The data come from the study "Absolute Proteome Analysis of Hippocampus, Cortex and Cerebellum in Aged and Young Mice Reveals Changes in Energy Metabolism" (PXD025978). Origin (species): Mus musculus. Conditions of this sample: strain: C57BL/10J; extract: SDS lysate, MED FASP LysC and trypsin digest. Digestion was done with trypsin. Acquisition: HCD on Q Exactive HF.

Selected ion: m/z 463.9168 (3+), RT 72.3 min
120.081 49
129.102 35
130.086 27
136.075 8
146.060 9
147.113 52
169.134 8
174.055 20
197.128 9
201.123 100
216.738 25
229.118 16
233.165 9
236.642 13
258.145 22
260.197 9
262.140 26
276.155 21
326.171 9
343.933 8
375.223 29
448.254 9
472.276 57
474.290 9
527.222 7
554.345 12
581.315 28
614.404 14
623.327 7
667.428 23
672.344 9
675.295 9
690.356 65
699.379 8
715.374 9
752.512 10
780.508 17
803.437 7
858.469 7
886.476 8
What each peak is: 147.11 y1, 262.14 y2, 375.22 y3, 472.28 y4, 236.64 y4^2, 803.44 b7, 129.10 y1-H2O, 130.09 y1-NH3, 326.17 internal DPL, 136.08 imm(Y)
Ranked matches: {"NVKAINYDPLDK": 0.90}
Mods: none | Molecular formula: C62H100N16O20 | Calculated monoisotopic mass: 1388.7300 Da | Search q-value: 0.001 | Protein match: Low-density lipoprotein receptor-related protein 5 (Lrp5, Q91VN0) | Residues: 977-988 | Taxon: Mus musculus | Order not fixed by the main ion series: N1-Y7